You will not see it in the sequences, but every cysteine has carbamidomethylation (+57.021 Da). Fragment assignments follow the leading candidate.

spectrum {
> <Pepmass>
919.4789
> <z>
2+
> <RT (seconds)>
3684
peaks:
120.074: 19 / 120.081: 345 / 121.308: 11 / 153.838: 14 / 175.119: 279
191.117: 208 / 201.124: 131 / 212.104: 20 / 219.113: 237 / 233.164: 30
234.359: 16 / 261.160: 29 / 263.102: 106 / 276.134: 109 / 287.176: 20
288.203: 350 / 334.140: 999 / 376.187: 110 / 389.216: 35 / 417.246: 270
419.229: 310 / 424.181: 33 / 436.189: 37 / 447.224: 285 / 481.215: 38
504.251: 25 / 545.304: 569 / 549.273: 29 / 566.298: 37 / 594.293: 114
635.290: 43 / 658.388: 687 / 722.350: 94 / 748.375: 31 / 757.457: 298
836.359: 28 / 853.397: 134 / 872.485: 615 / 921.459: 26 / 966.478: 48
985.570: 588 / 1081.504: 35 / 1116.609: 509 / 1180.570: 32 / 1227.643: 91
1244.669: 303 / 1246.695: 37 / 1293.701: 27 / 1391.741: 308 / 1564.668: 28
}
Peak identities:
175.119 y1
288.203 y2
417.246 y3
545.304 y4
658.388 y5
757.457 y6
872.485 y7
985.570 y8
1116.609 y9
1244.669 y10
1391.741 y11
219.113 b2
334.140 b3
447.224 b4
594.293 b5
722.350 b6
853.397 b7
966.478 b8
1081.504 b9
1180.570 b10
1227.643 y10-NH3
836.359 b7-NH3
191.117 a2
419.229 a4
566.298 a5
233.164 int IF-CO
261.160 int IF
263.102 int FD
276.134 int FQ
376.187 int FDI
389.216 int IFQ
120.081 immonium F
Top candidate: AFDIFQMLDVLQELR [secure]
Modifications: none
Monoisotopic mass: 1836.9444 Da
Error: -0.6 ppm
Intensity explained: 93%
Bond coverage: 13 of 14
Organism: Homo sapiens
Measured neutral mass: 1836.943 Da
Residues whose order the peaks leave open: A1-F2

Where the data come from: The sample under study is from Homo sapiens. Fragmentation used: HCD.